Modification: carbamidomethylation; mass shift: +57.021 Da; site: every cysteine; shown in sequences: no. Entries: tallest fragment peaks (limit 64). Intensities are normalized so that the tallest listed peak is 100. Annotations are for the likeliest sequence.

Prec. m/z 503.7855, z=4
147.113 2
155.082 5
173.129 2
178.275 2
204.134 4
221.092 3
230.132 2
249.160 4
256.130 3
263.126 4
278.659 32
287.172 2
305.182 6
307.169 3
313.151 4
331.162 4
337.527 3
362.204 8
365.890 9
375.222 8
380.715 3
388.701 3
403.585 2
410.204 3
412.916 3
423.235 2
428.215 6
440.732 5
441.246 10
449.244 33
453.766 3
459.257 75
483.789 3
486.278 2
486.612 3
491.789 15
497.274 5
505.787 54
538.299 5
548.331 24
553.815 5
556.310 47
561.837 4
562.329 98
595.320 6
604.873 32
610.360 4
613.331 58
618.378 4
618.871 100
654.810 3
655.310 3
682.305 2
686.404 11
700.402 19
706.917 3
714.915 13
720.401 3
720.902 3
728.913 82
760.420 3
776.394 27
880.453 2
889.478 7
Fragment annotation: 147.113 [y1], 204.134 [y2], 305.182 [y3], 362.204 [y4], 459.257 [y5], 230.132 [y5++], 556.310 [y6], 278.659 [y6++], 613.331 [y7], 307.169 [y7++], 776.394 [y8], 388.701 [y8++], 889.478 [y9], 760.420 [b6], 380.715 [b6++], 449.244 [b7++], 505.787 [b8++], 337.527 [b8+++], 562.329 [b9++], 375.222 [b9+++], 618.871 [b10++], 412.916 [b10+++], 700.402 [b11++], 728.913 [b12++], 486.278 [b12+++], 287.172 [y3-H2O], 441.246 [y5-H2O], 538.299 [y6-H2O], 595.320 [y7-H2O], 880.453 [b7-NH3], 440.732 [b7-NH3++], 497.274 [b8-NH3++], 553.815 [b9-NH3++], 610.360 [b10-NH3++], 720.401 [b12-NH3++], 155.082 [int(GP)], 221.092 [int(YG)], 256.130 [int(PGT)], 313.151 [int(PGTG)], 410.204 [int(PPGTG)], 486.612 [b12+++ 13C], 720.902 [b12-NH3++ 13C]
Best hit: NRGLYRHILLYGPPGTGK, very high, 99%
Formula: C92H146N28O23 | Bonds covered: 12 of 17

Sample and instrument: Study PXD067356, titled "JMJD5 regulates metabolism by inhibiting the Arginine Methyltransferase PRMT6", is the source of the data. Organisms in this study: Homo sapiens and Mus musculus. Recorded for this sample: genotype: JMJD5 wild type. The proteins underwent trypsin digestion. Fragmentation was carried out by HCD, with Orbitrap Fusion Lumos as the instrument.